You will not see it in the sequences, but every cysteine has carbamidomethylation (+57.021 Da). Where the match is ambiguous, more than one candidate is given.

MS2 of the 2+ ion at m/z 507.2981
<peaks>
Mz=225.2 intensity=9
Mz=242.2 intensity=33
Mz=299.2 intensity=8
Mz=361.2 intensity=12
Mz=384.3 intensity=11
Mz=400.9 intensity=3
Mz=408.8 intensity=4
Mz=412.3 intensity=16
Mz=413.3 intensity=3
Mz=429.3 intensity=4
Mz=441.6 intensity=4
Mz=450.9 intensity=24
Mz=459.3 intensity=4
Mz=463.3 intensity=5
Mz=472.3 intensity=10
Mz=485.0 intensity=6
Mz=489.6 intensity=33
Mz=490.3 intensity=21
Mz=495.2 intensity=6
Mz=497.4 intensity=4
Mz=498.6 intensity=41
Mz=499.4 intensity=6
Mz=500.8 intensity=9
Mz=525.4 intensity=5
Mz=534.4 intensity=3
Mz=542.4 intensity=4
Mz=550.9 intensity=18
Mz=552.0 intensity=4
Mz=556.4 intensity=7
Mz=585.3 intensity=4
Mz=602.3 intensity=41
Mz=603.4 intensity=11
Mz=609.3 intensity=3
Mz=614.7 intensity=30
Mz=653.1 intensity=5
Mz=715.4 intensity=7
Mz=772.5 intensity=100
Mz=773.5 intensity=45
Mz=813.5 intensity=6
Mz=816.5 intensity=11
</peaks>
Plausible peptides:
#1 LQGILQWR	99%
Modified residues: none | Molecular formula: C47H76N14O11 | Calculated mass: 1012.5818 Da | Precursor error: -0.2 ppm | Intensity explained: 66% | Cleavages seen: 6 of 7 | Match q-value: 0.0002 | Neutral mass: 1012.582 Da
Marked peaks:
772.5 → y6
773.5 → y6 isotope
602.3 → y4
498.6 → precursor-H2O²⁺
242.2 → b2
450.9 → y7²⁺
412.3 → b4
361.2 → y2
384.3 → a4
603.4 → y4 isotope
472.3 → y3-NH3
225.2 → b2-NH3
299.2 → b3
715.4 → y5
525.4 → b5
497.4 → a5
585.3 → y4-NH3
413.3 → b4 isotope

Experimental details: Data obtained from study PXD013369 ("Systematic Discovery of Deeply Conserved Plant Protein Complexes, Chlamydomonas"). Species of origin: Chlamydomonas reinhardtii. Recorded for this sample: run type: fraction series; strain: UTEX 2337 (cell wall-less); material: whole cells; extract: nuclear extract (CelLytic PN kit); method: size exclusion fractionation (BioSep-SEC-s4000), Orbitrap Fusion; fraction: 27. Enzyme used for proteolysis: trypsin. Expect fragment mass errors of up to 0.5 m/z.